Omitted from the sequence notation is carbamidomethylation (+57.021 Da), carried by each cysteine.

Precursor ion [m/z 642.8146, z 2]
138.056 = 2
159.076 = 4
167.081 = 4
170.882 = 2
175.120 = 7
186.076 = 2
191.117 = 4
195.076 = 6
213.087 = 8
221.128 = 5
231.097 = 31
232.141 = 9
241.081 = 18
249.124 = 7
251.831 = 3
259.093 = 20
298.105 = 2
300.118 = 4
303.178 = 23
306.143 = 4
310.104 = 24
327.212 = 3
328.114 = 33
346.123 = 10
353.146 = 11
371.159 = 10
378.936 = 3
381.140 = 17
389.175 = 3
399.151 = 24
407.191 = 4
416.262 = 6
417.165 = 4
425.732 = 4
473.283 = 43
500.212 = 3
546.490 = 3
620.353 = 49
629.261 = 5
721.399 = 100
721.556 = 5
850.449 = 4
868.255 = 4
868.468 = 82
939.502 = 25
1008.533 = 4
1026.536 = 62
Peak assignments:
y1	175.12
y2	232.14
y3	303.18
y4	416.26
y5	473.28
y6	620.35
y7	721.40
y8	868.47
y9	939.50
y10	1026.54
b2	259.09
b3	346.12
b4	417.17
y8-H2O	850.45
y8-H2O++	425.73
y10-H2O	1008.53
b2-H2O	241.08
b3-H2O	328.11
b4-H2O	399.15
a2	231.10
internal SA	159.08
internal FT-CO	221.13
internal FT	249.12
internal SAF	306.14
internal SAFT	407.19
Assignment: EESAFTFGIAGR, firm, 99%
PTMs: none
Formula: C57H85N15O19
Monoisotopic mass: 1283.6146 Da
Share of listed intensity explained: 82%
Bond coverage: 10 of 11
Protein match: Saccharopine dehydrogenase NADP binding domain-containing protein (RvY_16013-1, A0A1D1VWX5)
Taxon: Ramazzottius varieornatus
Neutral mass: 1283.615 Da

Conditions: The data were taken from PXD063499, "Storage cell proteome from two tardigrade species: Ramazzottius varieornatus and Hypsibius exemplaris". Species in the dataset: Ramazzottius varieornatus and Hypsibius exemplaris. Recorded for this sample: material: storage cells; treatment: starved 48 h. Digestion: trypsin. The fragmentation method was HCD, and the measurements were made on Orbitrap Exploris 480.